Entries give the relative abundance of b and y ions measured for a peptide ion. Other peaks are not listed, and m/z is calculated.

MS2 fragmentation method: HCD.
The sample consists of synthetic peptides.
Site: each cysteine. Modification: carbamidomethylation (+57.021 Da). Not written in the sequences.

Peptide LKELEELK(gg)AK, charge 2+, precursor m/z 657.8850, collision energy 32
(147.113 60) <y1+>
(218.150 90) <y2+>
(242.186 290) <b2+>
(371.229 310) <b3+>
(460.288 250) <y3+>
(484.313 50) <b4+>
(573.372 180) <y4+>
(601.343 579) <y9++>
(613.356 40) <b5+>
(702.414 240) <y5+>
(742.398 40) <b6+>
(831.457 420) <y6+>
(855.482 40) <b7+>
(944.541 509) <y7+>
(1073.584 999) <y8+>
(1097.620 40) <b8+>
(1168.657 30) <b9+>
(1201.679 30) <y9+>

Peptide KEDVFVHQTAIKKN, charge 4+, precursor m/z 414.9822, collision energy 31
(133.061 125) <y1+>
(187.090 18) <b3++>
(251.671 71) <y4++>
(258.145 89) <b2+>
(261.156 553) <y2+>
(268.164 18) <y7+++>
(287.190 36) <y5++>
(313.851 214) <y8+++>
(337.713 18) <y6++>
(346.873 36) <y9+++>
(373.172 268) <b3+>
(389.251 553) <y3+>
(395.896 71) <y10+++>
(401.743 71) <y7++>
(428.222 161) <b7++>
(428.919 36) <y11+++>
(467.261 36) <y12+++>
(470.272 999) <y8++>
(472.240 500) <b4+>
(492.251 178) <b8++>
(502.335 250) <y4+>
(508.956 18) <b13+++>
(510.275 36) <y13+++>
(519.806 410) <y9++>
(542.775 178) <b9++>
(573.372 71) <y5+>
(578.293 89) <b10++>
(593.341 428) <y10++>
(619.309 214) <b5+>
(642.875 107) <y11++>
(674.420 143) <y6+>
(700.388 71) <y12++>
(718.377 89) <b6+>
(802.478 89) <y7+>
(855.436 54) <b7+>
(939.537 36) <y8+>

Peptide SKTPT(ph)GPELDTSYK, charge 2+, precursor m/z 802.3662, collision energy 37
(147.113 300) <y1+>
(216.134 999) <b2+>
(310.176 260) <y2+>
(317.182 539) <b3+>
(397.208 210) <y3+>
(476.735 210) <y8++>
(498.256 529) <y4+>
(613.283 370) <y5+>
(726.367 290) <y6+>
(855.409 120) <y7+>
(952.462 340) <y8+>
(1009.484 619) <y9+>

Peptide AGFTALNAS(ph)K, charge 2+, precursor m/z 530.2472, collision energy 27
(129.066 170) <b2+>
(147.113 100) <y1+>
(276.134 380) <b3+>
(314.111 70) <y2+>
(377.182 300) <b4+>
(385.148 40) <y3+>
(392.684 40) <y7++>
(448.219 180) <b5+>
(466.218 130) <y8++>
(499.191 280) <y4+>
(561.303 50) <b6+>
(612.275 579) <y5+>
(683.312 779) <y6+>
(784.360 999) <y7+>
(931.428 110) <y8+>
(988.450 130) <y9+>

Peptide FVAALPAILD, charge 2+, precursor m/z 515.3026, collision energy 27
(134.045 210) <y1+>
(247.129 999) <y2+>
(318.181 130) <b3+>
(360.213 60) <y3+>
(389.218 250) <b4+>
(502.302 529) <b5+>
(528.303 350) <y5+>
(599.355 110) <b6+>
(641.387 70) <y6+>
(670.392 759) <b7+>
(783.476 480) <b8+>

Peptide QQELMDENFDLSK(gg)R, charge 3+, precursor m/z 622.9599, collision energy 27
(175.119 90) <y1+>
(257.124 50) <b2+>
(309.190 30) <y4++>
(366.704 20) <y5++>
(386.167 40) <b3+>
(417.257 90) <y2+>
(440.238 110) <y6++>
(497.259 60) <y7++>
(499.251 100) <b4+>
(504.289 609) <y3+>
(561.781 40) <y8++>
(617.373 579) <y4+>
(619.294 90) <y9++>
(630.292 110) <b5+>
(684.814 210) <y10++>
(732.400 999) <y5+>
(741.356 120) <y11++>
(745.319 110) <b6+>
(805.878 80) <y12++>
(874.361 100) <b7+>
(879.468 350) <y6+>
(988.404 130) <b8+>
(993.511 130) <y7+>
(1122.554 40) <y8+>
(1237.581 60) <y9+>
(1250.499 30) <b10+>
(1368.621 20) <y10+>

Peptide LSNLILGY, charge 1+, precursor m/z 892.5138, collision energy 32
(182.081 30) <y1+>
(201.123 30) <b2+>
(239.103 30) <y2+>
(315.166 999) <b3+>
(352.187 40) <y3+>
(428.250 969) <b4+>
(541.334 330) <b5+>
(654.419 50) <b6+>

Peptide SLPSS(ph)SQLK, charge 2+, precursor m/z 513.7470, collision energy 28
(147.113 40) <y1+>
(201.123 100) <b2+>
(388.255 10) <y3+>
(413.689 999) <y7++>
(642.286 10) <y5+>
(729.318 50) <y6+>
(826.371 300) <y7+>

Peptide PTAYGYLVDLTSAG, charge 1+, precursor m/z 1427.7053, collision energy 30
(270.145 470) <b3+>
(433.208 290) <b4+>
(490.230 270) <b5+>
(653.293 999) <b6+>
(766.377 919) <b7+>
(865.445 360) <b8+>
(980.472 819) <b9+>
(1093.556 210) <b10+>